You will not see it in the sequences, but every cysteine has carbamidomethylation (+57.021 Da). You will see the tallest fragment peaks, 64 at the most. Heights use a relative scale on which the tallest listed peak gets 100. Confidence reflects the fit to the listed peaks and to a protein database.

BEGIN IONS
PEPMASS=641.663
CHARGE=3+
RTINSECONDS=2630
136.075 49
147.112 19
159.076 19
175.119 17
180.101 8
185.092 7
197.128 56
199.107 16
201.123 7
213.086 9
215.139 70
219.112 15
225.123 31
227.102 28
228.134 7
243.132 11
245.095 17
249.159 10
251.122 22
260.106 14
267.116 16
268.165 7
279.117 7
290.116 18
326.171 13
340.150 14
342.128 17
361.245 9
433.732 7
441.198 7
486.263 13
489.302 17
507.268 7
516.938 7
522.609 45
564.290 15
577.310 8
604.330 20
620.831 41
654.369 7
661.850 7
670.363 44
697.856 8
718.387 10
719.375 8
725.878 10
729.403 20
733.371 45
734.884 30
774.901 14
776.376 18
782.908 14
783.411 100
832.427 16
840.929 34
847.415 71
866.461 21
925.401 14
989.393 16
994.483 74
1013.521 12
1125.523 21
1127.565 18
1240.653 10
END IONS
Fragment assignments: 147.112 -> y1+ | 185.092 -> internal-DP-CO | 199.107 -> internal-PE-CO | 213.086 -> internal-DP | 215.139 -> a2+ | 225.123 -> b2-H2O+ | 227.102 -> internal-PE | 228.134 -> internal-LN | 243.132 -> b2+ | 326.171 -> internal-IDP | 340.150 -> b3-H2O+ | 342.128 -> internal-DPE | 433.732 -> y7++ | 441.198 -> internal-DPEV | 486.263 -> y4+ | 507.268 -> y8++ | 522.609 -> y13+++ | 564.290 -> y9++ | 620.831 -> y10++ | 661.850 -> y11-NH3++ | 670.363 -> y11++ | 725.878 -> y12-H2O++ | 729.403 -> y6+ | 734.884 -> y12++ | 774.901 -> y13-NH3++ | 783.411 -> y13++ | 840.929 -> y14++ | 866.461 -> y7+ | 1013.521 -> y8+ | 1127.565 -> y9+ | 1240.653 -> y10+
Call: EIDPEVLNFHSRPQNK
Confidence: 99%
Share of listed intensity explained: 51% | Protein match: Spaetzle domain-containing protein (107980532, A0A7M7IKM1) | Protein positions: 127-142 | Taxon: Nasonia vitripennis | Measured neutral mass: 1921.967 Da

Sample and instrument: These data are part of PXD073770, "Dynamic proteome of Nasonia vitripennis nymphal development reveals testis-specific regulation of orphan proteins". Organism: Nasonia vitripennis. Digestion was done with trypsin. The instrument was Q Exactive HF.